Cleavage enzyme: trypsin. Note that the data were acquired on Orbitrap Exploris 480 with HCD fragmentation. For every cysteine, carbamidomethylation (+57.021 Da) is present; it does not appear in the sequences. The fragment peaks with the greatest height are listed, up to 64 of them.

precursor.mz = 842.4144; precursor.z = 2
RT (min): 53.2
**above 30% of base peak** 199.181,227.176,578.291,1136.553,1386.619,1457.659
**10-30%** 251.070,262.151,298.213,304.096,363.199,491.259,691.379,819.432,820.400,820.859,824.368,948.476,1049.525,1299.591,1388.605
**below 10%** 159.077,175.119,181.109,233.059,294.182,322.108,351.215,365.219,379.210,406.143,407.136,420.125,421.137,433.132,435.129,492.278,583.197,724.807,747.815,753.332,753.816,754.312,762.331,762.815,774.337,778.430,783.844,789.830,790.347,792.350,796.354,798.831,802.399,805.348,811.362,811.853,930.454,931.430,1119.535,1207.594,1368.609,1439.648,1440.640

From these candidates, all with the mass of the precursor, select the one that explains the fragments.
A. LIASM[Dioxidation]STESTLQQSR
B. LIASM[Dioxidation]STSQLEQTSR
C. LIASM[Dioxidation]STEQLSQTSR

Candidate C, LIASM[Dioxidation]STEQLSQTSR. Series b and y, matched ions: 11 for A, 12 for B and 15 for C.

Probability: 90%
Peak identities:
mz,ion
175.119,y1
262.151,y2
363.199,y3
491.259,y4
578.291,y5
691.379,y6
819.432,y7
948.476,y8
1049.525,y9
1136.553,y10
1299.591,y11
1386.619,y12
1457.659,y13
227.176,b2
298.213,b3
802.399,y7-NH3
1119.535,y10-NH3
1368.609,y12-H2O
1439.648,y13-H2O
1440.640,y13-NH3
199.181,a2
159.077,internal AS
233.059,internal SM[Dioxidation]-H2O
251.070,internal SM[Dioxidation]
304.096,internal ASM[Dioxidation]-H2O
322.108,internal ASM[Dioxidation]